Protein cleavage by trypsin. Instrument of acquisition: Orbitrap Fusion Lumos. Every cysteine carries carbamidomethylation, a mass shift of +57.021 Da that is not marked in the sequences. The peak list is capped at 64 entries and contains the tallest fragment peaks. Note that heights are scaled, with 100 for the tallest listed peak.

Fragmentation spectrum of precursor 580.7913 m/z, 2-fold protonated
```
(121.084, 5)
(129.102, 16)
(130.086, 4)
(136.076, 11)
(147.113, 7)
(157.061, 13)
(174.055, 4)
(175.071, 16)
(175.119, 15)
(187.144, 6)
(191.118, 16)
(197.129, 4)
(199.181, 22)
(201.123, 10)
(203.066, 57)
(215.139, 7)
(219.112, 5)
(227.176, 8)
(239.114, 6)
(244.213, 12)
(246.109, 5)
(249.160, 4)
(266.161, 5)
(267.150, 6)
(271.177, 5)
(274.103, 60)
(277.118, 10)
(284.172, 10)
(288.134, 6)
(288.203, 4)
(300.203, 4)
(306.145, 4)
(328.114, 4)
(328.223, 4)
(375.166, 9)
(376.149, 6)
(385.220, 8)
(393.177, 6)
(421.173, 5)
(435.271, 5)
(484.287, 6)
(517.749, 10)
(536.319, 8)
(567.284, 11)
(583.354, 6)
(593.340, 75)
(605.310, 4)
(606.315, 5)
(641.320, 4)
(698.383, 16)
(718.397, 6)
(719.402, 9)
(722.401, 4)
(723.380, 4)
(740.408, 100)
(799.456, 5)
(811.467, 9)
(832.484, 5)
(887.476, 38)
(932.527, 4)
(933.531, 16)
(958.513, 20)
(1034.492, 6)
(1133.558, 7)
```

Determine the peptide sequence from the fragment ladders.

Precursor: m/z 580.7913; charge: 2+; neutral mass: 1159.568 Da.

In the y series, reading runs from the C-terminus and begins at water plus a proton (19.018):
y1 175.119: +156.101 = R
y2 288.203: +113.084 = L/I
y3 435.271: +147.068 = F
y4 536.319: +101.048 = T
y5 593.340: +57.021 = G
y6 740.408: +147.068 = F
y7 887.476: +147.068 = F
y8 958.513: +71.037 = A
From the last y ion to the whole peptide (MH+): 202.06 = possibly A + M, or D + S (order not shown)

b-ion series, N-terminus onward, starting at 1.007 (a proton):
b2 203.066: +202.059 = possibly A + M, or D + S (order not shown)
b3 274.103: +71.037 = A
b4 421.173: +147.070 = F

Putting the steps together: <gap 202.059>AFFGTFLR. This is not a full sequence. L is written for L/I.

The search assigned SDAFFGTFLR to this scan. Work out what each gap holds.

Gap 202.059 -> SD (202.059)
Its calculated mass is 1159.566 Da, and the precursor gives 1159.568.

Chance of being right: 0.99
Assigned peaks: 175.119 [y1] | 288.203 [y2] | 435.271 [y3] | 536.319 [y4] | 593.340 [y5] | 740.408 [y6] | 887.476 [y7] | 958.513 [y8] | 203.066 [b2] | 274.103 [b3] | 421.173 [b4] | 271.177 [y2-NH3] | 722.401 [y6-H2O] | 723.380 [y6-NH3] | 175.071 [a2] | 246.109 [a3] | 393.177 [a4] | 191.118 [internal AF-CO] | 219.112 [internal AF] | 288.134 [internal FGT-H2O] | 306.145 [internal FGT]
Another precursor seems to contribute: LKHEQPDDAVFEVIDVVTHK/4 at m/z 580.56, with 147.113 [y1] | 284.172 [y2] | 385.220 [y3] | 484.287 [y4] | 583.354 [y5] | 698.383 [y6] | 811.467 [y7] | 1034.492 [b9] | 1133.558 [b10]